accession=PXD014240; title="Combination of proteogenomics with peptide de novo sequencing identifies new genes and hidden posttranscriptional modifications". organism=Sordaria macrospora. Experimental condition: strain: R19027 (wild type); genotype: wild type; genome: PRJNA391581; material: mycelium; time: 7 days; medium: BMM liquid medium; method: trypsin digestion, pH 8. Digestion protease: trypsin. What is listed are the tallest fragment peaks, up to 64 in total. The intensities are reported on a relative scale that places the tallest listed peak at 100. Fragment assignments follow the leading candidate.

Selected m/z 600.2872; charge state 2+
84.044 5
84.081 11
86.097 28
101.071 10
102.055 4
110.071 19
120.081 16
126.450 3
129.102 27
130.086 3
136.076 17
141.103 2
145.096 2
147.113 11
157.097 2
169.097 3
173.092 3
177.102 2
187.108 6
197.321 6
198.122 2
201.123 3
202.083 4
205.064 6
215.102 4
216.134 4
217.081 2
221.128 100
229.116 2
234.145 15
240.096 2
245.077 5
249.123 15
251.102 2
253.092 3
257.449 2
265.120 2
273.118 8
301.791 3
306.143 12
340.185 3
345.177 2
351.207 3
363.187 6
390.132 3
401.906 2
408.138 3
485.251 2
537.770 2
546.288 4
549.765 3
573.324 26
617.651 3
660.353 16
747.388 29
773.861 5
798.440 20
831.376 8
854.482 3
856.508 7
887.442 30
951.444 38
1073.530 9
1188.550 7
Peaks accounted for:
- 147.113: y1 +K
- 234.145: y2 +S
- 363.187: y3 +E
- 573.324: y5 +PI
- 660.353: y6 +S
- 747.388: y7 +S
- 951.444: y9 +GM[Oxidation]
- 549.765: y10 2+ +F
- 249.123: b2 +TF
- 306.143: b3 +G
- 129.102: y1-H2O
- 130.086: y1-NH3
- 216.134: y2-H2O
- 345.177: y3-H2O
- 887.442: y9-CH4SO
- 221.128: a2
- 205.064: GM[Oxidation] internal
- 217.081: ES internal
- 340.185: PIE internal
- 84.044: E-H2O immonium
- 84.081: K-NH3 immonium
- 86.097: L/I immonium
- 102.055: E immonium
- 120.081: F immonium
Putative IDs:
- TFGM[Oxidation]SSPIESK, probability 0.99
Elemental formula: C51H82N12O19S
Calculated monoisotopic mass: 1198.5540 Da
Precursor mass error: +4.9 ppm
Intensity explained: 68%
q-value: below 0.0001
Protein: Arginase (SMACR_03556, A0A8S9A3X1)
Location: 37-47
Taxon: Sordaria macrospora
Observed mass: 1198.560 Da
Order not fixed by the main ion series: P7-I8